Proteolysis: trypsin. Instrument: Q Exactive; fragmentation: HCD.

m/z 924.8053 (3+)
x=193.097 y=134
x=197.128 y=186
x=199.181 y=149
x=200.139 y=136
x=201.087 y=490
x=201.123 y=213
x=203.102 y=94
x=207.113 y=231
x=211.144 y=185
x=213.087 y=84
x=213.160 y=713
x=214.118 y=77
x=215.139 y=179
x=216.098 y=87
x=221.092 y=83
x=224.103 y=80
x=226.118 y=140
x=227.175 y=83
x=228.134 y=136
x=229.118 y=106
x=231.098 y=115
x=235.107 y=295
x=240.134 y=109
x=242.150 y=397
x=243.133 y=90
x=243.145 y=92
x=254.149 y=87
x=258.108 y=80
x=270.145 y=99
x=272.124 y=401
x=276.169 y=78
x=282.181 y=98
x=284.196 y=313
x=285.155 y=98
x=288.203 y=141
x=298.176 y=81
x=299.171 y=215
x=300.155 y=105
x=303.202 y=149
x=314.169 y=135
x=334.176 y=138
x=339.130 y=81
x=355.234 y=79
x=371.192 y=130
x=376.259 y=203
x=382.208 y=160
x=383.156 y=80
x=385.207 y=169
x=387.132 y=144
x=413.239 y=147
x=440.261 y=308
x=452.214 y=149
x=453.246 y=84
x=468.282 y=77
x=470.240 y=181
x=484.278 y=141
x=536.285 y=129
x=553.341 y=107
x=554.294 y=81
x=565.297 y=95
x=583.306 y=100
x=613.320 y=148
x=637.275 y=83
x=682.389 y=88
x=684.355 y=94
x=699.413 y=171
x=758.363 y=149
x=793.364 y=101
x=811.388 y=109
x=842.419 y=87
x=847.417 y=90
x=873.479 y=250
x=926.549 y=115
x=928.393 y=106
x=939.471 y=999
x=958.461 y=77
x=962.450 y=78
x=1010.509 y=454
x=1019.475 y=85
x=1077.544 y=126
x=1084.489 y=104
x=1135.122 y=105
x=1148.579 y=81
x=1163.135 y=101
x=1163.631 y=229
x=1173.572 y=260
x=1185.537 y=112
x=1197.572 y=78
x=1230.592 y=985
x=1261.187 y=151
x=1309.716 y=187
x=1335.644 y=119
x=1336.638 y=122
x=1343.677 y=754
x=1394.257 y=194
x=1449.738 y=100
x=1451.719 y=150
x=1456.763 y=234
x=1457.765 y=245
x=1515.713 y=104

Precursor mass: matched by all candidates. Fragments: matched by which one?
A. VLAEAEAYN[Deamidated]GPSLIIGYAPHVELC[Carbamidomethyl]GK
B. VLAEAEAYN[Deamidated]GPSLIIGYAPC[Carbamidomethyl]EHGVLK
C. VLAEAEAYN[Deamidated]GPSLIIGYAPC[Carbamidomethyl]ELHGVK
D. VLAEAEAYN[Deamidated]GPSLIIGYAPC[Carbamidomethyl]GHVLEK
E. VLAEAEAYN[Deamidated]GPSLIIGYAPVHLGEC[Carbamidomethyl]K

C; VLAEAEAYN[Deamidated]GPSLIIGYAPC[Carbamidomethyl]ELHGVK.

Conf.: probable
Peak identities: 939.471 -> y8; 1230.592 -> y11; 1343.677 -> y12; 213.160 -> b2; 1010.509 -> y9; 272.124 -> internal AEA; 284.196 -> b3; 440.261 -> y4; 1173.572 -> y10; 1457.765 -> y13 M+1; 1456.763 -> y13; 470.240 -> y8++; 385.207 -> internal LAEA; 303.202 -> y3; 613.320 -> b6; 413.239 -> b4; 387.132 -> internal PC[Carbamidomethyl]E; 484.278 -> b5; 334.176 -> internal IGY; 314.169 -> internal LAE; 1185.537 -> b12-H2O; 553.341 -> y5; 684.355 -> b7; 847.417 -> b8; 682.389 -> y6; 842.419 -> y7; 1019.475 -> b10; 637.275 -> internal PC[Carbamidomethyl]ELH; 298.176 -> internal PSL; 962.450 -> b9